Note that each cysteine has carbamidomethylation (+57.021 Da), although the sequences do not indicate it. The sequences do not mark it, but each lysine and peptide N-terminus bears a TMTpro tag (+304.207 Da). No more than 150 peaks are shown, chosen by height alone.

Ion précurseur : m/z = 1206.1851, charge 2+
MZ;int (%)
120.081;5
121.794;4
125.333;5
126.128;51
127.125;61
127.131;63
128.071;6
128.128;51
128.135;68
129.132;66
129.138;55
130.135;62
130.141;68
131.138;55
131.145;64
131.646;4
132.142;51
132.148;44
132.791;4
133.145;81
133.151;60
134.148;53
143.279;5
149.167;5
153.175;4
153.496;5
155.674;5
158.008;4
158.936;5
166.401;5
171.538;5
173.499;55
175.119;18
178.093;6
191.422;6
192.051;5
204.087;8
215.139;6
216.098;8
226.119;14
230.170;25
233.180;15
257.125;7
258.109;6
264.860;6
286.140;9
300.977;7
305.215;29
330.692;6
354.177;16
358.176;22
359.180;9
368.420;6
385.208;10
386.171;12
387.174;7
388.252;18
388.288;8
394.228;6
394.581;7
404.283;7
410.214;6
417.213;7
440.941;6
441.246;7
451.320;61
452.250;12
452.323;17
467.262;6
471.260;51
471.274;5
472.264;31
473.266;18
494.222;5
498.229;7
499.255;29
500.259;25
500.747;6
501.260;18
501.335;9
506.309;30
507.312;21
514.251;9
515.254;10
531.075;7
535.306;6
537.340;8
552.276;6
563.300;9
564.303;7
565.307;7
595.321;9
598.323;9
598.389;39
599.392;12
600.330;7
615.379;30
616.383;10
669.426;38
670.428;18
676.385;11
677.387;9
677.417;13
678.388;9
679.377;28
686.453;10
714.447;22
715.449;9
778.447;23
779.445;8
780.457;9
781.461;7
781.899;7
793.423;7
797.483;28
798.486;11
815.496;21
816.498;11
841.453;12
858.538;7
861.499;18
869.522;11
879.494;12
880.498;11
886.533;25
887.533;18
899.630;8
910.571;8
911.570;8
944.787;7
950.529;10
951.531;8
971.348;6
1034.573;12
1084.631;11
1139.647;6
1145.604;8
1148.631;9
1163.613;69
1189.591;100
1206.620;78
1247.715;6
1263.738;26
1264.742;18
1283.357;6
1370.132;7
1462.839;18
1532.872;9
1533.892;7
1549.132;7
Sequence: M(+15.99)LNVTAPTPQQLQAFK
Assignment confidence: firm
Chemical formula: C96[13C]14H181N23[15N]4O30S | Calculated mass: 2410.3539 Da | Precursor mass error: +0.7 ppm | Source protein: non-specific serine/threonine protein kinase (Braf, A0ABK0LDY4) | Residues: 554-569 | Organism: Rattus norvegicus
Ion assignments: F immonium = 120.081, reporter = 126.128, reporter = 127.125, reporter = 127.131, reporter = 128.128, reporter = 128.135, reporter = 129.132, reporter = 129.138, reporter = 130.135, reporter = 130.141, reporter = 131.138, reporter = 131.145, reporter = 132.142, reporter = 132.148, reporter = 133.145, reporter = 133.151, reporter = 134.148, tag ion = 305.215, int. PQQ = 354.177, int. QLQA = 441.246, y1 = 451.320, b1 = 452.250, y1 isotope = 452.323, int. PQQL = 467.262, b2-CH4SO = 501.335, a2 = 537.340, int. PTPQQ = 552.276, int. PQQLQ = 595.321, y2 = 598.389, y2 isotope = 599.392, b3-CH4SO = 615.379, b3-CH4SO isotope = 616.383, y3 = 669.426, y3 isotope = 670.428, b3 = 679.377, b4-CH4SO = 714.447, b4-CH4SO isotope = 715.449, b4 = 778.447, b4 isotope = 779.445, y4-NH3 = 780.457, y4-NH3 isotope = 781.461, y4 = 797.483, y4 isotope = 798.486, b5-CH4SO = 815.496, b5-CH4SO isotope = 816.498, b5 = 879.494, b5 isotope = 880.498, b6-CH4SO = 886.533, b6-CH4SO isotope = 887.533, y5 = 910.571, y5 isotope = 911.570, b6 = 950.529, b6 isotope = 951.531, b8-CH4SO = 1084.631, b8 = 1148.631, y8 = 1263.738, y8 isotope = 1264.742, y11 = 1532.872

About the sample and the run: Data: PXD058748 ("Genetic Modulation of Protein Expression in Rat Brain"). The sample derives from Rattus norvegicus. The sample: material: whole brain. Digest: trypsin. Tandem mass spectra were obtained on Orbitrap Fusion by means of HCD fragmentation.